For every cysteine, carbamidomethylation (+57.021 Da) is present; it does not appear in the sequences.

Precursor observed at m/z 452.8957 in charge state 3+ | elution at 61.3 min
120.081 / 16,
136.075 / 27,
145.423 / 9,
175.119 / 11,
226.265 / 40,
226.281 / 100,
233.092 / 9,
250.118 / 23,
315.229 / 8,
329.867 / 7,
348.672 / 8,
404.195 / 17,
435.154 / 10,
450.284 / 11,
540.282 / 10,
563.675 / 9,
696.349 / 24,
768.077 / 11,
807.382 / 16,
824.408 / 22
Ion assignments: y1+ (175.119), y3+ (450.284), y5+ (696.349), y5++ (348.672), y6+ (824.408), y9++ (540.282), y6-NH3+ (807.382), y6-NH3++ (404.195), a2+ (250.118), imm. F (120.081), imm. Y (136.075)
Candidate peptides:
- NYAALQMDFKR (confident)
Modified residues: none
Formula: C60H93N17O17S
Calculated mass: 1355.6656 Da
Matched intensity: 48%
Bond coverage: 5 of 10
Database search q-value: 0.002
Protein match: Eukaryotic translation initiation factor 3 subunit B (CHLRE_03g190100v5, A8IRV6)
Residues: 675-685

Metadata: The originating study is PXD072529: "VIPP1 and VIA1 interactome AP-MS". The study's record names Synechocystis sp. PCC 6803 and Chlamydomonas reinhardtii. Recorded for this sample: extract: co-immunoprecipitation eluate, in-gel trypsin digest. Proteins were cut into peptides with trypsin. The fragments were produced by HCD.